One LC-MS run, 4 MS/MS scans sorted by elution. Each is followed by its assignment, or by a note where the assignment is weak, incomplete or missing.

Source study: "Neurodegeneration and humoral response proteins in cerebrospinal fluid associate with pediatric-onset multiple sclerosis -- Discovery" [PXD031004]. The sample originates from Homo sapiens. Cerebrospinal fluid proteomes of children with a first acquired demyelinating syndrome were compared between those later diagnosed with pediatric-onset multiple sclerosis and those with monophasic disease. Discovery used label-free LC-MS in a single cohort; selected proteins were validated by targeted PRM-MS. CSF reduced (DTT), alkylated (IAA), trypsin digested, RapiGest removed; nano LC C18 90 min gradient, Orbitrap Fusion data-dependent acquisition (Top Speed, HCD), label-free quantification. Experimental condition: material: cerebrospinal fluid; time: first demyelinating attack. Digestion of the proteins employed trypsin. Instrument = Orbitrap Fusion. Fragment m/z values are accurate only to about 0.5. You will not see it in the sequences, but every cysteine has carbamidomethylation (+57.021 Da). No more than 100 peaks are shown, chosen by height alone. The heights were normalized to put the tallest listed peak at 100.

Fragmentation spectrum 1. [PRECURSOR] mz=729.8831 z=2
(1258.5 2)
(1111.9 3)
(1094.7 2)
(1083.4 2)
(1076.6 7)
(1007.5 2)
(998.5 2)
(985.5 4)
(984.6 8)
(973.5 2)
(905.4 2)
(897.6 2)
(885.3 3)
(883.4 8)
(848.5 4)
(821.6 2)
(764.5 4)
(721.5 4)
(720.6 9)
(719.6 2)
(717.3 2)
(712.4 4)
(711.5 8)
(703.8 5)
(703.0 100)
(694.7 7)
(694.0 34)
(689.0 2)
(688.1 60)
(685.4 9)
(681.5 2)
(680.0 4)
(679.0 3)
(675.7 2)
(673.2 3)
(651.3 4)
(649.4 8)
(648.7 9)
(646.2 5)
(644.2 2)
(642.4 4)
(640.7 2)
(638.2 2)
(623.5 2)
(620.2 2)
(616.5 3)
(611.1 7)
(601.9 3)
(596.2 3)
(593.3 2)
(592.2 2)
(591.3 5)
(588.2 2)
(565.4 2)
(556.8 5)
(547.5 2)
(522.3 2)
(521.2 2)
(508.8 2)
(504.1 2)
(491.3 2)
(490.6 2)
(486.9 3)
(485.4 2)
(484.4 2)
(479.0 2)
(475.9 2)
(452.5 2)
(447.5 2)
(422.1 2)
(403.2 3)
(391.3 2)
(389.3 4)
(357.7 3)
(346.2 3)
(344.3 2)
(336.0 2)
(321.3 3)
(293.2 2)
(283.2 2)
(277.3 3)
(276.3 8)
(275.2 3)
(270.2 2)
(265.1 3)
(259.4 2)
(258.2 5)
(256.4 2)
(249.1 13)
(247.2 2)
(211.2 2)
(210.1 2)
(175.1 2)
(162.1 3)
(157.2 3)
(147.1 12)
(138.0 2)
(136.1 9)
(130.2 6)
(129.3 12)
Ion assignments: no ion series assigned
Candidate sequences: not identified

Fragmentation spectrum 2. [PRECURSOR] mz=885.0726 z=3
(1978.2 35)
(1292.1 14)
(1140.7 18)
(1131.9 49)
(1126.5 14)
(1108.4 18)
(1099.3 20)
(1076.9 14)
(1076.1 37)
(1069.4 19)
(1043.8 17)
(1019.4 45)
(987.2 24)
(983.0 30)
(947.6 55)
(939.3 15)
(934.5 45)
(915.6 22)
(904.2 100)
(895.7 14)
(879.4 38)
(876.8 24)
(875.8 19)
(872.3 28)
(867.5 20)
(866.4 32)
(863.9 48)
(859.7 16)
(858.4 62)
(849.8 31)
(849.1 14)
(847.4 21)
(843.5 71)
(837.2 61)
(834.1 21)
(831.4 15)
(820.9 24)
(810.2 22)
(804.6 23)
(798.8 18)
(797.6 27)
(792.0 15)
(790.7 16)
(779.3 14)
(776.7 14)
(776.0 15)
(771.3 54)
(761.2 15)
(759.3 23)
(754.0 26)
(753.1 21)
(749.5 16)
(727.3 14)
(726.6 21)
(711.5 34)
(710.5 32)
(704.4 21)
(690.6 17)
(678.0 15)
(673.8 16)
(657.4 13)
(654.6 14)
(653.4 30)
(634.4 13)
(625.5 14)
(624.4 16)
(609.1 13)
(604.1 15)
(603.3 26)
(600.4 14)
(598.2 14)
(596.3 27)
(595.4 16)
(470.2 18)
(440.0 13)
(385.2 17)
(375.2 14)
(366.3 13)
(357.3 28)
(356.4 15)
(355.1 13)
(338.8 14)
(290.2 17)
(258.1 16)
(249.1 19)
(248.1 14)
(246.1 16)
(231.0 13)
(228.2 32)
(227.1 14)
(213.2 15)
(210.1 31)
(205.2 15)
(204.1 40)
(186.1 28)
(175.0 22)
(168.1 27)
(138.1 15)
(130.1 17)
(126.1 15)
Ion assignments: 175.0 [y1], 228.2 [b3-H2O], 246.1 [b3], 375.2 [b4], 595.4 [y4], 598.2 [y9 2+], 727.3 [y11 2+], 837.2 [y6 or y21 3+], 847.4 [b9], 866.4 [y22 3+], 879.4 [parent-H2O 3+], 904.2 [y14 2+], 934.5 [y7], 947.6 [y15 2+], 983.0 [y16 2+], 1076.1 [y18 2+]
Candidate sequences:
1. GSTEQDAASPEKEKM(ox)NPLEQYER (near certain)
Formula: C109H173N31O44S | Calculated mass: 2652.1973 Da | Precursor mass error: -0.5 ppm | Protein: Amyloid beta precursor like protein 1 (APLP1, P51693)

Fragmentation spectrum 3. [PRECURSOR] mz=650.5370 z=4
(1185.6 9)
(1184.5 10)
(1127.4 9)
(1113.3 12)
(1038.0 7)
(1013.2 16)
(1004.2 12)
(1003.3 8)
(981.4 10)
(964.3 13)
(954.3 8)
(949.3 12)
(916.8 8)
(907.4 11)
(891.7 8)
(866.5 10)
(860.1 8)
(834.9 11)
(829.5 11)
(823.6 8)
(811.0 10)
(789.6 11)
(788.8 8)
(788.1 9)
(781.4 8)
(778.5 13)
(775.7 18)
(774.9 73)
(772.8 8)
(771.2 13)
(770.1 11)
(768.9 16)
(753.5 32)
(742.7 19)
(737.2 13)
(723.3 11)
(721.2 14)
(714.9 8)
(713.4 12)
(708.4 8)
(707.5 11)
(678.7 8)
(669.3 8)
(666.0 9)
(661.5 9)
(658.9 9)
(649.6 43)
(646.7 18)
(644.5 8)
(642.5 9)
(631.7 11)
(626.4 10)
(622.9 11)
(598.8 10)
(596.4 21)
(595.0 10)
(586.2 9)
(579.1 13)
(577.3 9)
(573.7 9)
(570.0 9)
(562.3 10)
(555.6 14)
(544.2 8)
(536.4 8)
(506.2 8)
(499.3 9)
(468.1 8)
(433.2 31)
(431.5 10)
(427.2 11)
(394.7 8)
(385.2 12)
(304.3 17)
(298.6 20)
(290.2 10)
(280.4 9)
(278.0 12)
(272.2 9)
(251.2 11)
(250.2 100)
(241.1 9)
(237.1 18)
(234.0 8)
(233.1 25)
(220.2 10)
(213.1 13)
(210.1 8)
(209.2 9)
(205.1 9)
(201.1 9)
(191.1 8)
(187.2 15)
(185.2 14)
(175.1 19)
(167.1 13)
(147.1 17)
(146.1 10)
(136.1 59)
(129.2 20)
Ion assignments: 136.1 [imm(Y)], 175.1 [y1], 250.2 [a2], 278.0 [b2], 304.3 [y2], 433.2 [y3], 544.2 [y4-H2O], 562.3 [y4], 661.5 [y11 2+], 737.2 [b13 2+], 774.9 [y20 3+], 778.5 [y6], 891.7 [y15 2+], 907.4 [y7], 964.3 [y8], 1013.2 [y17 2+], 1113.3 [y19 2+], 1127.4 [y9], 1184.5 [y10]
Candidate sequences:
1. NYPSLELDKM(ox)AHGYGEESEEER (near certain)
Formula: C109H163N29O43S | Calculated mass: 2598.1180 Da | Precursor mass error: +0.3 ppm | Protein: Secretogranin-1 (CHGB, P05060)

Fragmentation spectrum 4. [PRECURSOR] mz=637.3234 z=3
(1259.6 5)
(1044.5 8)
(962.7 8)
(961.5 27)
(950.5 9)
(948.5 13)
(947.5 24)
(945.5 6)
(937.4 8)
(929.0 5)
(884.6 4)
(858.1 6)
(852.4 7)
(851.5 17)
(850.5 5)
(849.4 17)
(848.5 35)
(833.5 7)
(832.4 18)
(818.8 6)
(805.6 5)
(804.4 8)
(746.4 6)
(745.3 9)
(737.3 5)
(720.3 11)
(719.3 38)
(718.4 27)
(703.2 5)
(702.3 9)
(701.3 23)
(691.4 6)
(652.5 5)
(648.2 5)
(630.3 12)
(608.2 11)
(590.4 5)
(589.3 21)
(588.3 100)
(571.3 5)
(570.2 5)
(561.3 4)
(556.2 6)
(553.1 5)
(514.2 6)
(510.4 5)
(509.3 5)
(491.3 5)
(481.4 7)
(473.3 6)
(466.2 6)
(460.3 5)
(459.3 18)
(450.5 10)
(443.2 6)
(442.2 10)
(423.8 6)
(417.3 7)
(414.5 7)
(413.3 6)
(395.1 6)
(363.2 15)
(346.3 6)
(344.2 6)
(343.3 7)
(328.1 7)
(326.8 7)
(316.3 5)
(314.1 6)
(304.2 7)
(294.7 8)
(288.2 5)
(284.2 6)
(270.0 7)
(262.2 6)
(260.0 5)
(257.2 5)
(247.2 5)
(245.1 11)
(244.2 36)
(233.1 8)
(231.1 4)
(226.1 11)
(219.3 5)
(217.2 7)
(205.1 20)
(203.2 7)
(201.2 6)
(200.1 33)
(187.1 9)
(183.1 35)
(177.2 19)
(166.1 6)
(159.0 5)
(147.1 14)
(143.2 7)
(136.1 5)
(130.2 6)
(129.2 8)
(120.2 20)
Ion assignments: no ion series assigned
Candidate sequences: no reliable match